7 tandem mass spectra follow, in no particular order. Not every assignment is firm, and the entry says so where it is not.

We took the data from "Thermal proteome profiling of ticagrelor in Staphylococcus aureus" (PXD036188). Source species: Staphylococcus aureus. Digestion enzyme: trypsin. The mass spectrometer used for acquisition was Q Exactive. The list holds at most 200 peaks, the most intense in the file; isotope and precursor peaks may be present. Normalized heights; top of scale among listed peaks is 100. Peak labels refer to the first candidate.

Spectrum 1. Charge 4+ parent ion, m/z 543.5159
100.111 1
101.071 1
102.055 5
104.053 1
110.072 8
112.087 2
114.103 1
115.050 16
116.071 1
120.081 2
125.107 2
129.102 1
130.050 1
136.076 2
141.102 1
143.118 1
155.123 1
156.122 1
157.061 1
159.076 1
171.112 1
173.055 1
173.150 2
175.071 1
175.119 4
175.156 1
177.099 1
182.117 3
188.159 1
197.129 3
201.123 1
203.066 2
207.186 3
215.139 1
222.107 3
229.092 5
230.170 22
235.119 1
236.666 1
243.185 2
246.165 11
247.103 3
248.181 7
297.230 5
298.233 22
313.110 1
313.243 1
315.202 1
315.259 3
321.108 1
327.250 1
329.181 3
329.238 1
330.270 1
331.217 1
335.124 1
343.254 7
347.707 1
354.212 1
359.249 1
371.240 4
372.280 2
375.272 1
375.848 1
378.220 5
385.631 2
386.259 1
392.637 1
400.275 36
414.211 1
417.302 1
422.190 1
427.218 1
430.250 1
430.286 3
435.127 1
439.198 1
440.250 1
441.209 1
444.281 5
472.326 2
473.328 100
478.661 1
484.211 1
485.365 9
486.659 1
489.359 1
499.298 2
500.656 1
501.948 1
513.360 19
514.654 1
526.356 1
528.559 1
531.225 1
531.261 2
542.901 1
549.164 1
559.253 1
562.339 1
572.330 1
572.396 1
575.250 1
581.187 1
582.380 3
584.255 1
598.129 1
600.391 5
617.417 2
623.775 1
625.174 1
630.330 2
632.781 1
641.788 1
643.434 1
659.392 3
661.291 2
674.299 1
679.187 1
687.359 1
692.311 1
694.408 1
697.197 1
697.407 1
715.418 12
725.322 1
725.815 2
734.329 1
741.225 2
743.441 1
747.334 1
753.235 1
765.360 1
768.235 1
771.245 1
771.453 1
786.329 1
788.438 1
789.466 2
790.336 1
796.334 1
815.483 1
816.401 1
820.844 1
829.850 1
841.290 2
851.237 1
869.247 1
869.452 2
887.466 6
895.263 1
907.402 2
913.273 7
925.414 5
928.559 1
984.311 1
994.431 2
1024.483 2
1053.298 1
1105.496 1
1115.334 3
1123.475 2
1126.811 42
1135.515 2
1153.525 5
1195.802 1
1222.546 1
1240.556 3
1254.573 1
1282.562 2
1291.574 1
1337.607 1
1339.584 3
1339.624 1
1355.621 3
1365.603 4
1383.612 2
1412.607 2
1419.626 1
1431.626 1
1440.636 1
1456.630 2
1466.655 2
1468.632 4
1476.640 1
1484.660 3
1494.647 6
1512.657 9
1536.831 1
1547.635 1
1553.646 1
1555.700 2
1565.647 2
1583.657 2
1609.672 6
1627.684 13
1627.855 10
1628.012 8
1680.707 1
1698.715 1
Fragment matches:
immonium E	102.055
int GI-CO	143.118
int GI	171.112
int DG	173.055
int SD-CO	175.071
int IS	201.123
int SD	203.066
whole tag	230.170
a1	315.259
b1	343.254
y1-NH3	359.249
a2	372.280
b2	400.275
y2	473.328
a3	485.365
b3	513.360
y3-H2O	526.356
a4	572.396
b4-H2O	582.380
b4	600.391
y4	659.392
b5-H2O	697.407
b5	715.418
y12^2	786.329
y5	788.438
y13-H2O^2	820.844
y13^2	829.850
b7-H2O	907.402
b7	925.414
b8	1024.483
b9-H2O	1135.515
b9	1153.525
a10	1254.573
b10	1282.562
a11	1355.621
b11-H2O	1365.603
b11	1383.612
y11	1456.630
a12	1484.660
b12-H2O	1494.647
b12	1512.657
y12-H2O	1553.646
b13-H2O	1609.672
b13	1627.684
b14-H2O	1680.707
b14	1698.715
Sequence: [+229.1629]-LGISDGDVEETEDAPK[+229.1629] and a calcium ion in place of two protons (+37.947 Da), position not fixed by the fragments
Confidence: 0.90
Observed mass: 2170.034 Da

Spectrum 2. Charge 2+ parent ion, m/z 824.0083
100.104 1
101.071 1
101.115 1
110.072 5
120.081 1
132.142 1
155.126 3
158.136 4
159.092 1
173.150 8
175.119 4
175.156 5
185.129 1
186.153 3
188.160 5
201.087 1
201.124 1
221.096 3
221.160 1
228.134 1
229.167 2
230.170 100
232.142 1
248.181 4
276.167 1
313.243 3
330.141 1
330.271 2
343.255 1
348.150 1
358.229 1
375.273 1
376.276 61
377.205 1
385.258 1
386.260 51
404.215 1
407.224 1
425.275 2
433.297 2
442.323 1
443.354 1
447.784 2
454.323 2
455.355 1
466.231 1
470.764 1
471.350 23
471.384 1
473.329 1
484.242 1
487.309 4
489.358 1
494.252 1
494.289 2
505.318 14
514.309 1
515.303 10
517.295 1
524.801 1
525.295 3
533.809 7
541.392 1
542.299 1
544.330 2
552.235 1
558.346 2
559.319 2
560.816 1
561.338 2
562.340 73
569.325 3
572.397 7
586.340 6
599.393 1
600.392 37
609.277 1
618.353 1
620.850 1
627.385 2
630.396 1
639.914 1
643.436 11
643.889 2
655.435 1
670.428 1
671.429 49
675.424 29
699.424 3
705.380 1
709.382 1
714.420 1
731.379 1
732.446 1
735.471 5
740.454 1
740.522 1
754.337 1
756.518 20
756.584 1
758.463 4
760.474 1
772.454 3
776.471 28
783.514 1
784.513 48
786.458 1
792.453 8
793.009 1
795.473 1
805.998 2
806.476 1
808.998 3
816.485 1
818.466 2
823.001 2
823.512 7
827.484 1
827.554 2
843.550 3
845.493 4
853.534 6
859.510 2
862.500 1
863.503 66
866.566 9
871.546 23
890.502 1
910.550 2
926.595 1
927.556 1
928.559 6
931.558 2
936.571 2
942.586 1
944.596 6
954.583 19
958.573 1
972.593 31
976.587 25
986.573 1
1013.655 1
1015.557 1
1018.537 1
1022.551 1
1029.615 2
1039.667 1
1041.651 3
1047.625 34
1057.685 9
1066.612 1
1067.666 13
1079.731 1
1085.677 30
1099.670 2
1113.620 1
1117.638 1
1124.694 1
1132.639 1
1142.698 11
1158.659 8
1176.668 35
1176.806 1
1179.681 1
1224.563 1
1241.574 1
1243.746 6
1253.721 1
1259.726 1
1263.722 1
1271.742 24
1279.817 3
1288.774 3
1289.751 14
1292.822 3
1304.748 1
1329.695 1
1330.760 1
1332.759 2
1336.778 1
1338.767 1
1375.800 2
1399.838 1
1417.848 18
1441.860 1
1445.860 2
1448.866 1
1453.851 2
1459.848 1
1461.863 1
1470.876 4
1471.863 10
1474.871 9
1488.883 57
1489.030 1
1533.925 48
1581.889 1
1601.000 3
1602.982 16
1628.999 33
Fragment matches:
int AI	185.129
int EA	201.087
int IS	201.124
whole tag	230.170
y1	376.276
a2	443.354
b2-NH3	454.323
b2	471.350
y2-H2O	487.309
y2	505.318
y3-H2O	544.330
int K[+229.1629]EA	558.346
y3	562.340
a3	572.397
b3	600.392
a4	643.436
b4	671.429
y4	675.424
a5	756.518
y5-H2O	758.463
y5	776.471
b5	784.513
a6	843.550
y6-H2O	845.493
b6-H2O	853.534
y6	863.503
b6	871.546
a7	944.596
b7-H2O	954.583
y7-H2O	958.573
b7	972.593
y7	976.587
y8-H2O	1029.615
y8	1047.625
a8	1057.685
b8-H2O	1067.666
b8	1085.677
b9-H2O	1124.694
b9	1142.698
y9-H2O	1158.659
y9	1176.668
a10	1243.746
b10-H2O	1253.721
b10	1271.742
y10	1533.925
Sequence: IK[+229.1629]EAISTIGEK[+229.1629]
Confidence: 0.99
Molecular formula: C68[13C]8H133N15[15N]2O22
Theoretical neutral mass: 1646.0020 Da
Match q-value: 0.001
Observed mass: 1646.002 Da

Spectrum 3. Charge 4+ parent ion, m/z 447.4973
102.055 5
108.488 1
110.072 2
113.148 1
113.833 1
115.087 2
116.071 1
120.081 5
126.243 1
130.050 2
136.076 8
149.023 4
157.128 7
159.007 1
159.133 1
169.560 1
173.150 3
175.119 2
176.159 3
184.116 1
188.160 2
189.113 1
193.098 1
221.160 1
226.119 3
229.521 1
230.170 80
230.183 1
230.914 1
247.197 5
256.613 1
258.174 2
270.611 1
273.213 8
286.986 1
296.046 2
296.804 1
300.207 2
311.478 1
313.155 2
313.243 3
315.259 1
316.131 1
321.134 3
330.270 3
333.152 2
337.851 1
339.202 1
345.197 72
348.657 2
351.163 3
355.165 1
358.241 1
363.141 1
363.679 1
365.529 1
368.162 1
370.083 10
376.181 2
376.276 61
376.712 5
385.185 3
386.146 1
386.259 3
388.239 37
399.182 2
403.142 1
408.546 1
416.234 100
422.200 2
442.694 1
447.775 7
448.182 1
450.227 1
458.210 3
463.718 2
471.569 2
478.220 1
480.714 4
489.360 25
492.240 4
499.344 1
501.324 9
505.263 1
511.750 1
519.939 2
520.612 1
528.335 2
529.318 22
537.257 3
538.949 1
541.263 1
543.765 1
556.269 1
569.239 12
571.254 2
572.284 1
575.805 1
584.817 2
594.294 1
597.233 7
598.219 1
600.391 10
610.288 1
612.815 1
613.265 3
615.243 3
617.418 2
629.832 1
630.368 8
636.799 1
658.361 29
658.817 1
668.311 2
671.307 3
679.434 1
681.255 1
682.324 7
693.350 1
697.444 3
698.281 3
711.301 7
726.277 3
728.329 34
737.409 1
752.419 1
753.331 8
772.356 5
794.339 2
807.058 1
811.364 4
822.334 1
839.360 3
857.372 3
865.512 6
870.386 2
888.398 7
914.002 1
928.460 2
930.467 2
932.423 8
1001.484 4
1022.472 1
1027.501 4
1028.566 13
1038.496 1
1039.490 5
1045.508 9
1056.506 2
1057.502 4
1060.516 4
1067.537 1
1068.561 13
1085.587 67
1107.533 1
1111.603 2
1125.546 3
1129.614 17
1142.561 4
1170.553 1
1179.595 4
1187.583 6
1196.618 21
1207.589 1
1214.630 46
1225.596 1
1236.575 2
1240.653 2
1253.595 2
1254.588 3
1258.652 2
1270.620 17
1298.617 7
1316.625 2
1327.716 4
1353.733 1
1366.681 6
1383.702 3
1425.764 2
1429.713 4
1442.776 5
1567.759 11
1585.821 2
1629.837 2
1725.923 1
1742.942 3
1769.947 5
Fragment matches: no assignments
Sequence: no peptide assigned
Observed mass: 1785.960 Da

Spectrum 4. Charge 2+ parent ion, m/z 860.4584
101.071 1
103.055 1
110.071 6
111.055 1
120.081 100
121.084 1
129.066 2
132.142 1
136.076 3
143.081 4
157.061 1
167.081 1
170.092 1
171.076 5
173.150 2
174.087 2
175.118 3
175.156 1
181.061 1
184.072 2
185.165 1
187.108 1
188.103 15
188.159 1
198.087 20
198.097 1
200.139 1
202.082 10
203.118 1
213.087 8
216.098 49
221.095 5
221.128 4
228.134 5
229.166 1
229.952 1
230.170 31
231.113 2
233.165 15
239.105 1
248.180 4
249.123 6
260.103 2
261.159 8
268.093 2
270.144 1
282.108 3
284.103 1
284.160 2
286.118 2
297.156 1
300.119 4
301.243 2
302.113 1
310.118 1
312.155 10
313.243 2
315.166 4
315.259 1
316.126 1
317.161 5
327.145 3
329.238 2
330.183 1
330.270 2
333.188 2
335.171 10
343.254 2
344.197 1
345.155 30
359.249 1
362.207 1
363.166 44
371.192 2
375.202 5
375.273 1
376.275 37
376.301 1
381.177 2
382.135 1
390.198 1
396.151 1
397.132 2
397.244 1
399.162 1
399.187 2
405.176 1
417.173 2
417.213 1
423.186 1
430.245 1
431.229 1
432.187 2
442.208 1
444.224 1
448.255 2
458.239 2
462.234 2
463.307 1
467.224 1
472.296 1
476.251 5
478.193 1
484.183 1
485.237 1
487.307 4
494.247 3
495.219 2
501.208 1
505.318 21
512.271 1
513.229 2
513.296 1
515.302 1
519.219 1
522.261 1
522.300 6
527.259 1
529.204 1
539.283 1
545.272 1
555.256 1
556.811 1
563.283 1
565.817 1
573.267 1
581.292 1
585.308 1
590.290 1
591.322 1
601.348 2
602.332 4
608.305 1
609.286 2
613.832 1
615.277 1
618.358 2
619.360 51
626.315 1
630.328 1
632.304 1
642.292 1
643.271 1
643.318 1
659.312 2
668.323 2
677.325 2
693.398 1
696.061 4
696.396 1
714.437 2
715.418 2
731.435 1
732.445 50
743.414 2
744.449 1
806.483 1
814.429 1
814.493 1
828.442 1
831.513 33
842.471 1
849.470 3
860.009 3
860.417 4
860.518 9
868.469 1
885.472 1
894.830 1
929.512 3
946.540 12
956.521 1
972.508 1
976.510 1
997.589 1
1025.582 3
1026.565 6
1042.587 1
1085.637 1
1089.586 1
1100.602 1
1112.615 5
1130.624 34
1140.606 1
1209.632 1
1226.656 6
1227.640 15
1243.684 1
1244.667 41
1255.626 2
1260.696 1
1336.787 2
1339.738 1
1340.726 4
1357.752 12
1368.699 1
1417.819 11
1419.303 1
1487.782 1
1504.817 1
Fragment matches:
immonium F	120.081
immonium F M+1	121.084
int NS-CO	174.087
int NS-H2O	184.072
a2	188.103
b2-H2O	198.087
int IN-CO	200.139
int NS	202.082
int PD	213.087
b2	216.098
int TF-CO	221.128
int IN	228.134
whole tag	230.170
int TF-H2O	231.113
int FI-CO	233.165
int TF	249.123
int FI	261.159
int SPD-H2O	282.108
int INS-H2O	297.156
int SPD	300.119
int PDV	312.155
int INS	315.166
a3	335.171
int TFI-H2O	344.197
b3-H2O	345.155
y1-NH3	359.249
int TFI	362.207
b3	363.166
int FIN	375.202
y1	376.275
int SPDV	399.187
a4	448.255
b4-H2O	458.239
int FINS	462.234
b4	476.251
y2-H2O	487.307
y2	505.318
y7-H2O^2	513.296
y7^2	522.300
int PDVLN	539.283
y8-H2O^2	556.811
y8^2	565.817
b5-NH3	573.267
b5	590.290
y3-H2O	601.348
y3-NH3	602.332
y9-H2O^2	613.832
y3	619.360
b6-H2O	659.312
int PDVLNE	668.323
b6	677.325
y4-H2O	714.437
y4-NH3	715.418
y4	732.445
y5-NH3	814.493
y5	831.513
y6-NH3	929.512
y6	946.540
y7-H2O	1025.582
y7-NH3	1026.565
y8-H2O	1112.615
y8	1130.624
y9-H2O	1226.656
y9-NH3	1227.640
y9	1244.667
y10-H2O	1339.738
y10-NH3	1340.726
y10	1357.752
y11-NH3	1487.782
y11	1504.817
Sequence: NTFINSPDVLNEK[+229.1629]
Confidence: 0.99
Molecular formula: C73[13C]4H123N18[15N]O25
Theoretical neutral mass: 1718.9042 Da
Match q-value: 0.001
Observed mass: 1718.902 Da

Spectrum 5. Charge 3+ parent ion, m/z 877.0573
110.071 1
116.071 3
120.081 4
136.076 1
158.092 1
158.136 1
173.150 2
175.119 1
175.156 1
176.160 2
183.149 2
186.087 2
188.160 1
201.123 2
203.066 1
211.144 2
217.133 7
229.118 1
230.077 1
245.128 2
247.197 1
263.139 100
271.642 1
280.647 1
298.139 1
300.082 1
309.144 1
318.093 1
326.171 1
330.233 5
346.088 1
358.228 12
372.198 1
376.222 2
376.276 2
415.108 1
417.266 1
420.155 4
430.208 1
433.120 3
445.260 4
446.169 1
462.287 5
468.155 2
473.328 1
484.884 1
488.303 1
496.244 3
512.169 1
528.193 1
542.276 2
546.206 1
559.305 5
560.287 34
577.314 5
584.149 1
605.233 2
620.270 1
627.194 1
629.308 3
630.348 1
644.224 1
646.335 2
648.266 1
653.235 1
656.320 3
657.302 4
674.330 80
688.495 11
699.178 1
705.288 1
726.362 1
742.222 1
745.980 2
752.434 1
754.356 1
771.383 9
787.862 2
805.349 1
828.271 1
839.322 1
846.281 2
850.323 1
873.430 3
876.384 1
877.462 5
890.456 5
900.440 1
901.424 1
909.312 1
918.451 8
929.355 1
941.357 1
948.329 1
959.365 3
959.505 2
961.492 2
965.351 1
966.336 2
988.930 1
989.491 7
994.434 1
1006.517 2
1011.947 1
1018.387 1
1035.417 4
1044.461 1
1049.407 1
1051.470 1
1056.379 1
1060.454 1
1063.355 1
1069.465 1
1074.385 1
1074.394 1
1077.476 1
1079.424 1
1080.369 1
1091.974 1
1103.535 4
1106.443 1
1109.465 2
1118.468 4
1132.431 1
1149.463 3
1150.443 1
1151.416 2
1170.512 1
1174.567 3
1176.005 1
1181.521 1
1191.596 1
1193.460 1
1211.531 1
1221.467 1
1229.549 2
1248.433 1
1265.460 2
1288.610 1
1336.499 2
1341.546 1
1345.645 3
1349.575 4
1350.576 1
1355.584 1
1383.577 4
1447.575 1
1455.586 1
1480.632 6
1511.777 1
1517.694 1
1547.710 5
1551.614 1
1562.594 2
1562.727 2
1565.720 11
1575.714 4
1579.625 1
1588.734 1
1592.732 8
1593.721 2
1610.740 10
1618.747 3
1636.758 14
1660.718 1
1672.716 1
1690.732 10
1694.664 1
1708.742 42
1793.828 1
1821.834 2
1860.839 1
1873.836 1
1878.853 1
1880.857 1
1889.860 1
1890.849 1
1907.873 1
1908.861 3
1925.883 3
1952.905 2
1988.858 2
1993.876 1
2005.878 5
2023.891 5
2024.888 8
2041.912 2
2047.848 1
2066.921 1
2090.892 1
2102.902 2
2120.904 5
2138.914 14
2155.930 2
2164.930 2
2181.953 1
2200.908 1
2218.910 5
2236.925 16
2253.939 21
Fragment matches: no assignments
Sequence: unassigned
Observed mass: 2628.150 Da

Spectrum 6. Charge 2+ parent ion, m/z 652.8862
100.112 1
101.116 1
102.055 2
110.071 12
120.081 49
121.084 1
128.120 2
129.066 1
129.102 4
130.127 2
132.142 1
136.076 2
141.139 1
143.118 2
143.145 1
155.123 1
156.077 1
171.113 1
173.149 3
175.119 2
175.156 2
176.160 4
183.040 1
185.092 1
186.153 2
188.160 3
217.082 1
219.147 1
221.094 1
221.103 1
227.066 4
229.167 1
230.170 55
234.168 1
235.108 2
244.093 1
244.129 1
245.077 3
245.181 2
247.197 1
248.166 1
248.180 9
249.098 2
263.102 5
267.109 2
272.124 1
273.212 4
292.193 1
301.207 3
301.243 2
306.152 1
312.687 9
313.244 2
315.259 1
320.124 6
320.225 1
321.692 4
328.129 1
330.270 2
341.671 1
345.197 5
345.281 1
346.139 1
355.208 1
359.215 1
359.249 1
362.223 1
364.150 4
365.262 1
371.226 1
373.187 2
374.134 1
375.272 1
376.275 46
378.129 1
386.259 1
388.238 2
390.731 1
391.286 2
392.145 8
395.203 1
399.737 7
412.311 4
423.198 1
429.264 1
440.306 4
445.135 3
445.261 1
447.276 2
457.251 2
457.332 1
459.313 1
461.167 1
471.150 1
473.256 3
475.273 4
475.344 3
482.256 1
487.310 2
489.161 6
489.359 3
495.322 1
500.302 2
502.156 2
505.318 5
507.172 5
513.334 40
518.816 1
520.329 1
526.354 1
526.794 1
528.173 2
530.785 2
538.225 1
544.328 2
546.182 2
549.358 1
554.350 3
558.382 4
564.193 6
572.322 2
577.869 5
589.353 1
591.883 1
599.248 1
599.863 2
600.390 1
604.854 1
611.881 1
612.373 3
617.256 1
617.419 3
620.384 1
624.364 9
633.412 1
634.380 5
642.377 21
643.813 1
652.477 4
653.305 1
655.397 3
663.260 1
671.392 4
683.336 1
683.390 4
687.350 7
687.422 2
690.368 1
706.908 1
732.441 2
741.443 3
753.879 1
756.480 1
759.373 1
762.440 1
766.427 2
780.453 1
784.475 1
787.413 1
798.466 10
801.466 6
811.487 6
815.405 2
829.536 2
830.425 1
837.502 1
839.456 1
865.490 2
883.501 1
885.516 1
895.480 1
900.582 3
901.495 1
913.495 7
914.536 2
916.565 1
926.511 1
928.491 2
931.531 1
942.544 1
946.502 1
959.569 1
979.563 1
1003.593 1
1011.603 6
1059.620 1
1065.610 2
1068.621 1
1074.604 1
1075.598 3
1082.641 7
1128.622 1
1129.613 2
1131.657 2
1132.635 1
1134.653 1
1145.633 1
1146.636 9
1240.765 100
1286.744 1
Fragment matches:
whole tag	230.170
b1	345.197
y1-NH3	359.249
y1	376.275
a2	445.261
b2	473.256
y2	489.359
a3	544.328
b3	572.322
y3-NH3	600.390
y3	617.419
b4	687.350
y4	732.441
a5	787.413
b5	815.405
b6	928.491
y6-NH3	942.544
y6	959.569
Sequence: [+229.1629]-DQVDQLK[+229.1629] picked at isotope +1
Confidence: 0.70
Observed mass: 1303.758 Da (M+1 peak)

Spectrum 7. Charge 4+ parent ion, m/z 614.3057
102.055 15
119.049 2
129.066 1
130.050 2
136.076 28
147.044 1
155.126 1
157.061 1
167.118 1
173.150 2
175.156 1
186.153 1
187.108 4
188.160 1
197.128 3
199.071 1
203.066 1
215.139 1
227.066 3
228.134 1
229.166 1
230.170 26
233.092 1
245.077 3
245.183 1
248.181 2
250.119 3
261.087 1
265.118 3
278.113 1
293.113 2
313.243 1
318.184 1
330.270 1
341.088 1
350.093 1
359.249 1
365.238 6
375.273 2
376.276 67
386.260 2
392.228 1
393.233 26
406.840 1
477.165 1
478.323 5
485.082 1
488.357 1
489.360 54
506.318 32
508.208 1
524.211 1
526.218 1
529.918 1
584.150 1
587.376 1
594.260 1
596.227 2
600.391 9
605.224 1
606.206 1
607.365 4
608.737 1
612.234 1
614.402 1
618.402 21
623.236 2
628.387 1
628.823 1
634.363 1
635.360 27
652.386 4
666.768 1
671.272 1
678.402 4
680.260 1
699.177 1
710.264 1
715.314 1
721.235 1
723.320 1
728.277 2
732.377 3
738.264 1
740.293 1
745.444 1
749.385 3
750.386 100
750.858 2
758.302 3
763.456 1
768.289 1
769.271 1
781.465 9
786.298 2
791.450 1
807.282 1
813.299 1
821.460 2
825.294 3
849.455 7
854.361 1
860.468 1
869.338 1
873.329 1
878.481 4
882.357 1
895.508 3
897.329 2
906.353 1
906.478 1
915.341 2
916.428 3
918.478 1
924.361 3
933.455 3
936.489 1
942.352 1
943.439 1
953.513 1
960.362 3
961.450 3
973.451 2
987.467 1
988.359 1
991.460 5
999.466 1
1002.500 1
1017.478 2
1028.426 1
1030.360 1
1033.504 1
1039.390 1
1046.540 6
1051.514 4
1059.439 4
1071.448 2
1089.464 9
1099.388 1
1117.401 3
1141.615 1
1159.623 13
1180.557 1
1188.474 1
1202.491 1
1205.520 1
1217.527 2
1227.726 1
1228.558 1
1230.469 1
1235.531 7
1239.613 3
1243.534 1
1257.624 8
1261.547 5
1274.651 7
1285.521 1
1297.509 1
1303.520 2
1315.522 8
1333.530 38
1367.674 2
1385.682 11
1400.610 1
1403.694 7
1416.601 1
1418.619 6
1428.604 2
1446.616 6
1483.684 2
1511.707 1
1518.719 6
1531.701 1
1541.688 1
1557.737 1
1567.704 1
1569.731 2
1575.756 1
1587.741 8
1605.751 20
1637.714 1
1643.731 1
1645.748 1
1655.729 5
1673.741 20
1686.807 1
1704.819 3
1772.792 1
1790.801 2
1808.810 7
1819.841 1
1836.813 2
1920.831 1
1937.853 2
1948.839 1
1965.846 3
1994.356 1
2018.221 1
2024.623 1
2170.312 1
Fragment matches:
immonium E	102.055
immonium Y	136.076
int VS	187.108
int SD	203.066
int ED-H2O	227.066
int IN	228.134
whole tag	230.170
int ED	245.077
y2^2	245.183
int NY-CO	250.119
int YE-CO	265.118
int NY	278.113
int YE	293.113
y1-NH3	359.249
a1	365.238
y1	376.276
b1	393.233
a2	478.323
int SDED[+37.9469]	485.082
y2	489.360
b2	506.318
y3-H2O	600.391
a3	607.365
y3	618.402
y8-H2O^2	628.823
b3	635.360
b4-H2O	732.377
b4	750.386
y10-H2O^2	750.858
y4-H2O	763.456
y4	781.465
a5	821.460
b5	849.455
y5-NH3	878.481
y5	895.508
b6-H2O	918.478
b6	936.489
b7-H2O	1033.504
b7	1051.514
b8	1180.557
y8-NH3	1257.624
y8	1274.651
b9-H2O	1315.522
b9	1333.530
y9-H2O	1385.682
y9	1403.694
a10	1418.619
b10-H2O	1428.604
b10	1446.616
y10	1518.719
b11-H2O	1541.688
y11-H2O	1587.741
y11	1605.751
a12	1645.748
b12-H2O	1655.729
b12	1673.741
y12-H2O	1686.807
y12	1704.819
a13	1808.810
y13	1819.841
b13	1836.813
a14	1937.853
b14	1965.846
Sequence: [+229.1629]-YLEDVSDEDIINYEIK[+229.1629], carrying a calcium ion in place of two protons (+37.947 Da) at an undetermined site
Confidence: 0.90
Observed mass: 2453.194 Da